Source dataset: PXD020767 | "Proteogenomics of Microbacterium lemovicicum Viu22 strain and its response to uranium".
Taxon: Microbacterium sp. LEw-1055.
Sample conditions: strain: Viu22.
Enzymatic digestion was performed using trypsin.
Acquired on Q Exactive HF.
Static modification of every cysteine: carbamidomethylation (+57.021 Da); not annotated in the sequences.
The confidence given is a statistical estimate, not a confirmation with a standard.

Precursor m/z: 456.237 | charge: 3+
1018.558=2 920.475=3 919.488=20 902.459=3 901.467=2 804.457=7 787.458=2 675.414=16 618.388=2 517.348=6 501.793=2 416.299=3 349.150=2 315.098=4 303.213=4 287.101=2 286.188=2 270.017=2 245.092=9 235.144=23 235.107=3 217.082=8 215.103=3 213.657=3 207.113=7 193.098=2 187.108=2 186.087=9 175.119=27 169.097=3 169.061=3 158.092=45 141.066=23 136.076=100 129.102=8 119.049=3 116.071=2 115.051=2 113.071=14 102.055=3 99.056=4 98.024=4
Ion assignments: imm. E = 102.055; imm. Y = 136.076; a2 = 158.092; b2-NH3 = 169.061; y1 = 175.119; b2 = 186.087; internal VD-CO = 187.108; internal AY-CO = 207.113; internal VD = 215.103; internal AY = 235.107; y2-NH3 = 286.188; y2 = 303.213; b3 = 349.150; y3 = 416.299; y4 = 517.348; y5 = 618.388; y6 = 675.414; y7 = 804.457; y8-H2O = 901.467; y8-NH3 = 902.459; y8 = 919.488; y9 = 1018.558
Assignment: NAYVDEGTTLKR (0.99)
PTMs: none
Chemical formula: C58H95N17O21
Bond coverage: 10 of 11
Neutral mass: 1365.689 Da